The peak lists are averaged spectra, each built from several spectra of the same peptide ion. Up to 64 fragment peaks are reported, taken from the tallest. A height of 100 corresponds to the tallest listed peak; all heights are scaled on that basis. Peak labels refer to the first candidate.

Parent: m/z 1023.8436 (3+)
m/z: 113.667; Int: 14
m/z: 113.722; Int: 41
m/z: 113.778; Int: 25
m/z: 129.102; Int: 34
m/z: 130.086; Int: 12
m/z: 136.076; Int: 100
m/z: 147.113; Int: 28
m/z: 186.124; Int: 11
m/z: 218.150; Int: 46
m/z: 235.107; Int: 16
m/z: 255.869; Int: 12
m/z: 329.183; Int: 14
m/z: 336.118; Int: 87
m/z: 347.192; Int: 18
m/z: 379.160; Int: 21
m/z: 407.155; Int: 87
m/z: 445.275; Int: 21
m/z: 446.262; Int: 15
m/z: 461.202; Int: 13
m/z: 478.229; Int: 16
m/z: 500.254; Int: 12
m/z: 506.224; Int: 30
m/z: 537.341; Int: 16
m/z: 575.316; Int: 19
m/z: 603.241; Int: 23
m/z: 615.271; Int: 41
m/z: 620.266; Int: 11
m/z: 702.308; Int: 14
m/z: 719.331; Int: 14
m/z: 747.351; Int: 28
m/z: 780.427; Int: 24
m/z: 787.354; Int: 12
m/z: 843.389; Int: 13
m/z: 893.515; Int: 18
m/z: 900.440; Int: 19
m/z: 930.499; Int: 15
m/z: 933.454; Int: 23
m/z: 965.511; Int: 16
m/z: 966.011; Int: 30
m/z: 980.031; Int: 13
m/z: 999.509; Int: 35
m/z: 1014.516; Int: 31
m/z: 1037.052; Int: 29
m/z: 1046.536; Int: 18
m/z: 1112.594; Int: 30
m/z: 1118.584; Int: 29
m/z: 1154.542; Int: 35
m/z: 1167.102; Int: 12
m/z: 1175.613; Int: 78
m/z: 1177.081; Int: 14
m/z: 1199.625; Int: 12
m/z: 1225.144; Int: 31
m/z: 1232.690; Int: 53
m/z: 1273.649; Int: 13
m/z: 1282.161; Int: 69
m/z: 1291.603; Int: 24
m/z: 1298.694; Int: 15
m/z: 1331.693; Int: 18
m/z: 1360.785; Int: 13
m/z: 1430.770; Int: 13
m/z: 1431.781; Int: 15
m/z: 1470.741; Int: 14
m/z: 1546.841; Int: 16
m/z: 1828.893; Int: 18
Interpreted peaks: 147.113: y1 | 445.275: y4 | 780.427: y7 | 893.515: y8 | 1232.690: y11 | 1360.785: y12 | 1546.841: y14 | 930.499: y17++ | 980.031: y18++ | 1037.052: y19++ | 1118.584: y20++ | 336.118: b3 | 407.155: b4 | 506.224: b5 | 620.266: b6 | 719.331: b7 | 129.102: y1-H2O | 130.086: y1-NH3 | 575.316: y5-NH3 | 1167.102: y21-H2O++ | 1273.649: y23-H2O++ | 603.241: b6-NH3 | 702.308: b7-NH3 | 379.160: a4 | 478.229: a5 | 235.107: int YA | 136.076: imm Y
Candidate sequences: {"GDYAVNVN(deam)YNVQNAGEKPLEISTFGQLK": "medium", "GDYAVN(deam)VNYNVQNAGEKPLEISTFGQLK": "very low"}

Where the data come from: Species: Escherichia coli. Fragmentation was carried out by HCD.